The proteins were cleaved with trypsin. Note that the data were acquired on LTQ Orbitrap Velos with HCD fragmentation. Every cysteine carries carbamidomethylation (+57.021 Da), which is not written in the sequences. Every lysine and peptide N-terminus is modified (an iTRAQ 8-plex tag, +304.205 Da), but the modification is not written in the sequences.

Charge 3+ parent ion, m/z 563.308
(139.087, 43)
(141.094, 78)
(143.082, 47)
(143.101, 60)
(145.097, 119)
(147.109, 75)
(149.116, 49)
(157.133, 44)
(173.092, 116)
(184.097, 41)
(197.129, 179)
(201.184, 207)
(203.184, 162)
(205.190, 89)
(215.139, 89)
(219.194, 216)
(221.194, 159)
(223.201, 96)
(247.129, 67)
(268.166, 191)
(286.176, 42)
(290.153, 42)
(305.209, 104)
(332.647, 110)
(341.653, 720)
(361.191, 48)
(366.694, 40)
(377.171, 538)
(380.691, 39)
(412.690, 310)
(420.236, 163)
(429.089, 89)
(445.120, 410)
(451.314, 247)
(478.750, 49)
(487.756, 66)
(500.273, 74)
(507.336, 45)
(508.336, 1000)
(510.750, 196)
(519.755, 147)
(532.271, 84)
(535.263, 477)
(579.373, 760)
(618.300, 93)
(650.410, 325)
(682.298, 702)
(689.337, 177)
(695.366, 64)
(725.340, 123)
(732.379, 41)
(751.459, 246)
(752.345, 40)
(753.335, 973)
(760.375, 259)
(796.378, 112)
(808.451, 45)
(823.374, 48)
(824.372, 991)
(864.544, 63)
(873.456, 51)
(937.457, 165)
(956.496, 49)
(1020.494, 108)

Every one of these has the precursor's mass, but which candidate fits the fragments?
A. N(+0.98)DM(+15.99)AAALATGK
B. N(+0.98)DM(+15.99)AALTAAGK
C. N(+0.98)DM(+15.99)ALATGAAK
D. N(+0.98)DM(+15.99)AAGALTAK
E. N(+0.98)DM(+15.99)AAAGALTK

Best fit: B
The b and y ions that match come to 9 for A, 12 for B, 8 for C, 7 for D and 7 for E.

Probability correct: 99%
What each peak is: y_2 = 508.336, b_5 = 824.372, b_4 = 753.335, y_3 = 579.373, b_3 = 682.298, b_2 = 535.263, y_4 = 650.410, b_5-CH4SO = 760.375, y_1 = 451.314, y_5 = 751.459, internal ALT-H2O = 268.166, internal LT-H2O = 197.129, b_4-CH4SO = 689.337, b_6 = 937.457, b_1 = 420.236, a_4 = 725.340, internal TA-CO = 145.097, internal TA = 173.092, a_5 = 796.378, b_7-H2O = 1020.494, whole tag = 305.209, b_3-CH4SO = 618.300, internal LT = 215.139, y_6 = 864.544, b_6-CH4SO = 873.456, internal AA = 143.082, internal ALT = 286.176